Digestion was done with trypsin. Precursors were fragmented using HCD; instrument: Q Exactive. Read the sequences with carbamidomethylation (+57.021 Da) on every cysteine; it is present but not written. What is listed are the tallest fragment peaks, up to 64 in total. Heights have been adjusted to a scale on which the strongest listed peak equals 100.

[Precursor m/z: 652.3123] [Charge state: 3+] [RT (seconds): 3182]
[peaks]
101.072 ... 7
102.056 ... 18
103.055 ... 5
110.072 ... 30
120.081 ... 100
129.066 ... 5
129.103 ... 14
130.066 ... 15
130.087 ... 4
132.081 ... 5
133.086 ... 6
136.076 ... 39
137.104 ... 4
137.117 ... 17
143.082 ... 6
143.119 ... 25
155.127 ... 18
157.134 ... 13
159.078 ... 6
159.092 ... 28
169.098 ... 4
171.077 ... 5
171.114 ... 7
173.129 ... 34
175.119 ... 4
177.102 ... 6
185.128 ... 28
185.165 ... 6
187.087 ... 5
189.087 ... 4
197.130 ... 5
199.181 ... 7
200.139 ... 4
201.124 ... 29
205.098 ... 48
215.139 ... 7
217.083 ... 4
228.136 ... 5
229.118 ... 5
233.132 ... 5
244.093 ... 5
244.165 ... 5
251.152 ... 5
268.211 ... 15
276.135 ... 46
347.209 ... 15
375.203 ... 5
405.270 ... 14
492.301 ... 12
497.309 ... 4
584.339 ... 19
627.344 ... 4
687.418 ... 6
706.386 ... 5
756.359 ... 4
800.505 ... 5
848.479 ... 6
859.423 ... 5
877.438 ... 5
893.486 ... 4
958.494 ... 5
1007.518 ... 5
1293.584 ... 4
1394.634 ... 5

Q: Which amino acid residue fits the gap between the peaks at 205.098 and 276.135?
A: Between the peaks lies a gap of 71.037, matching alanine (A), for which the residue mass is 71.037.

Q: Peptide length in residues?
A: The peptide has 17 residues.

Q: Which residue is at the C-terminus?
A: Residue: lysine (K).

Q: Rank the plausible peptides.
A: FGAVWTGDNTAEWDHLK(+8.01) (0.99)

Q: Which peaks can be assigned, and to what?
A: 101.072: int(GA-CO), 102.056: imm. E, 110.072: imm. H, 120.081: imm. F, 129.066: int(GA), 137.117: y1-H2O, 143.119: int(AV-CO), 155.127: y1, 159.078: int(TG), 159.092: imm. W, 171.114: int(AV), 177.102: a2, 187.087: b2-H2O, 205.098: b2, 228.136: int(GAV), 251.152: int(HL), 268.211: y2, 276.135: b3, 347.209: a4, 375.203: b4, 405.270: y3, 706.386: y5, 1007.518: y8, 1293.584: y11, 1394.634: y12